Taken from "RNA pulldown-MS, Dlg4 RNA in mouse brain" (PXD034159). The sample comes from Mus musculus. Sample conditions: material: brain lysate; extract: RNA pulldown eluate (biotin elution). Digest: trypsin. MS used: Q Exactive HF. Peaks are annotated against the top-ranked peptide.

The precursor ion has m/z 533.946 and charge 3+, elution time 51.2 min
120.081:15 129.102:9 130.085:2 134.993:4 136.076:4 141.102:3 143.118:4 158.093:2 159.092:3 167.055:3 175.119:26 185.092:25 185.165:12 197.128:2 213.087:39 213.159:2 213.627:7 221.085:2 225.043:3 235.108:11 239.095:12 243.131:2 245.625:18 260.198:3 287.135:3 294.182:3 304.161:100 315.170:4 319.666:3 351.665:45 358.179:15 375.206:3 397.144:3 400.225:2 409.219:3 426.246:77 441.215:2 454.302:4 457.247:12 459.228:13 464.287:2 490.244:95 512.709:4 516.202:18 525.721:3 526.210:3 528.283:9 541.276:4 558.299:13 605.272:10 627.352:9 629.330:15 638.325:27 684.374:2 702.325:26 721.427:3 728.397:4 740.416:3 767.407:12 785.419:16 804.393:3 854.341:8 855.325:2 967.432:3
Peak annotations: [(175.119, "y1 +R"), (490.244, "y4 +PAM[Oxidation]"), (245.625, "y4²⁺"), (605.272, "y5 +D"), (702.325, "y6 +P"), (351.665, "y6²⁺"), (459.228, "b4"), (558.299, "b5 +V"), (629.330, "b6 +A"), (728.397, "b7 +V"), (785.419, "b8 +G"), (158.093, "y1-NH3"), (426.246, "y4-CH4SO"), (213.627, "y4-CH4SO²⁺"), (541.276, "y5-CH4SO"), (638.325, "y6-CH4SO"), (319.666, "y6-CH4SO²⁺"), (294.182, "b3-H2O"), (441.215, "b4-H2O"), (721.427, "b8-CH4SO"), (767.407, "b8-H2O"), (358.179, "PLM[Oxidation] internal"), (457.247, "PLM[Oxidation]V internal"), (528.283, "PLM[Oxidation]VA internal"), (627.352, "PLM[Oxidation]VAV internal")]
Peptide call: TPLM[Oxidation]VAVGLPDPAM[Oxidation]R
Probability correct: 99%
Elemental formula: C69H118N18O21S2 | Cleavages seen: 9 of 14 | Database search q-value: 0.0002